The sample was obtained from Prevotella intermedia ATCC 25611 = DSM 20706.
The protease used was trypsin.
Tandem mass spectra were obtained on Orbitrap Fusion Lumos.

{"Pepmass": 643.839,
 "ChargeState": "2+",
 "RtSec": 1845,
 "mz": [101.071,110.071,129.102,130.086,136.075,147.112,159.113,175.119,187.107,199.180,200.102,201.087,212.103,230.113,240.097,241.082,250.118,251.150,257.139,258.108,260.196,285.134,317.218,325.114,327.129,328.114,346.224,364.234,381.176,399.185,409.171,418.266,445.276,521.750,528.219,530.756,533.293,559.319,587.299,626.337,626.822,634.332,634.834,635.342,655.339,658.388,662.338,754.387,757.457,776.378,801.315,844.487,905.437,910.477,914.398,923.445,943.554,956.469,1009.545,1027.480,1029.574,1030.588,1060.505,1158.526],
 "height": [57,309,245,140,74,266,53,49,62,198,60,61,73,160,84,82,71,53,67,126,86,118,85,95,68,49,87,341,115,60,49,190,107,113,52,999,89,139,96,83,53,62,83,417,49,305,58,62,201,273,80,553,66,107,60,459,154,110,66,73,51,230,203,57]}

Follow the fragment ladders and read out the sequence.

The precursor ion at m/z 643.839 carries charge 2+, so its neutral mass is 1285.663 Da.

Start at 19.018 (water plus a proton) and follow the y series from the C-terminus:
y1 147.112: +128.094 = K
y2 260.196: +113.084 = L/I
y4 418.266: +158.070 = perhaps A + S, or G + T (order unknown)
y5 533.293: +115.027 = maybe D
y6 662.338: +129.045 = E
y7 776.378: +114.040 = N
y8 923.445: +147.067 = F
y9 1060.505: +137.060 = H
Final y -> MH+: 226.17 = maybe L/I + L/I

b series, read from the N-terminus, beginning at a proton (1.007):
b? 364.234: +363.227 = a gap, left open
b? 754.387: +390.153 = a gap, left open
b? 1027.480: +273.093 = perhaps S + W (order unknown)
How far from the last b ion to MH+ minus water? 241.18 = perhaps K + L/I (order unknown)

Together the steps give (226.17 Da)HFNE(115.027 Da)(158.070 Da)LK, with each open stretch written as its mass. Read L as L or I.

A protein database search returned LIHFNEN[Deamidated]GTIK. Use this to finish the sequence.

LI accounts for the 226.17 gap (calc. 226.168).
N[Deamidated] accounts for the 115.027 gap (calc. 115.027).
GT accounts for the 158.070 gap (calc. 158.069).
Its calculated mass is 1285.667 Da, and the precursor gives 1285.663.

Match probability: 0.99
Ions assigned: 530.76 = y9(2+), 923.45 = y8, 364.23 = b3, 110.07 = immonium H, 776.38 = y7, 147.11 = y1, 129.10 = y1-18, 1060.51 = y9, 199.18 = a2, 418.27 = y4, 130.09 = y1-17, 285.13 = int. HF, 521.75 = y9-18(2+), 587.30 = y10(2+), 533.29 = y5, 346.22 = b3-18, 260.20 = y2, 634.83 = prec-18(2+), 1027.48 = b9, 257.14 = int. HF-28, 905.44 = y8-18, 754.39 = b6, 662.34 = y6, 251.15 = int. IH, 528.22 = int. HFNE